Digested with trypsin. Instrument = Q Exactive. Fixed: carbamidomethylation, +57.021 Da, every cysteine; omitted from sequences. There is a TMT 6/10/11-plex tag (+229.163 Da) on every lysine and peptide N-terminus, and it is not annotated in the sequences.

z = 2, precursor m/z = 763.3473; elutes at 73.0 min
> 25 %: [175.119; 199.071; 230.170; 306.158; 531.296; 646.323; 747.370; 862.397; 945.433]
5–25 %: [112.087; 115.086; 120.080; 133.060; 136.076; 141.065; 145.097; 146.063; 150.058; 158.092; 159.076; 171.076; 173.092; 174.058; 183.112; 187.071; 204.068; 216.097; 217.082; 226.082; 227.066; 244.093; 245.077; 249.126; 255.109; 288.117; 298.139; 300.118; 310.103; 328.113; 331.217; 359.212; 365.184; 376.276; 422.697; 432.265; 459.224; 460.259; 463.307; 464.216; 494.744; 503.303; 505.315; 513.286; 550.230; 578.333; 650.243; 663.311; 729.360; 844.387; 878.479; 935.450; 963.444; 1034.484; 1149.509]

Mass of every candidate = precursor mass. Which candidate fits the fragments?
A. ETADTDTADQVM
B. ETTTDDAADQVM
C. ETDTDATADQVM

A: ETADTDTADQVM. Series b and y, matched ions: 11 for A, 7 for B and 8 for C.

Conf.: near certain, 99%
Peaks accounted for: y1+ (150.058), y2+ (249.126), b1+ (359.212), b2+ (460.259), b3+ (531.296), b4+ (646.323), b5+ (747.370), b6+ (862.397), b7+ (963.444), b8+ (1034.484), b9+ (1149.509), b3-H2O+ (513.286), b5-H2O+ (729.360), b6-H2O+ (844.387), b7-H2O+ (945.433), a1+ (331.217), a2+ (432.265), a3+ (503.303), a7+ (935.450), int(TA-CO) (145.097), int(AD-CO) (159.076), int(TA) (173.092), int(AD) (187.071), int(DT-H2O) (199.071), int(DQ-CO) (216.097), int(DT) (217.082), int(DQ) (244.093), int(TAD) (288.117), whole tag (230.170)